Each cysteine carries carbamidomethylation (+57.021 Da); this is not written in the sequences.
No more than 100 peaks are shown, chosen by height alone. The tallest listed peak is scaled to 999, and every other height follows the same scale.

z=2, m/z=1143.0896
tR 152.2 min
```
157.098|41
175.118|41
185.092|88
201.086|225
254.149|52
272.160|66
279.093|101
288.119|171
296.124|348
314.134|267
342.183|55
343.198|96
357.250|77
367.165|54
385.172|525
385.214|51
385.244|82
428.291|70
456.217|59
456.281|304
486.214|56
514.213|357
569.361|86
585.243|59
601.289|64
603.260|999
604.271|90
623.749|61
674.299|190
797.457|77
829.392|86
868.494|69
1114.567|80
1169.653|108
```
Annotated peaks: 603.260 is y6+, 674.299 is y7+ +A, 272.160 is b3+ +ITG, 385.244 is b4+ +L, 569.361 is b6+ +LA, 797.457 is b8+ +PM, 201.086 is y2-H2O+, 254.149 is b3-H2O+, 357.250 is a4+, 288.119 is int(SEA), 296.124 is int(PSE-H2O), 314.134 is int(PSE), 342.183 is int(PML), 385.172 is int(APSE), 514.213 is int(PSEAE)
First choice: ITGLLAPMLAGMIDTLAPSEAEA (prob. 0.90)
Share of listed intensity explained: 69% | Protein: N-formylglutamate amidohydrolase family protein (SPO2603, Q5LQ92) | Organism: Ruegeria pomeroyi | Observed mass: 2284.165 Da | Order not fixed by the main ion series: I1-G3, L5-A6, P7-M8, L9-L16, P18-A23

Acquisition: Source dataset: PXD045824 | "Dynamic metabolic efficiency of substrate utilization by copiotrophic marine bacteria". Organisms in this study: Alteromonas macleodii and Ruegeria pomeroyi DSS-3. Protein digestion was performed with trypsin. Data acquired on Orbitrap Fusion.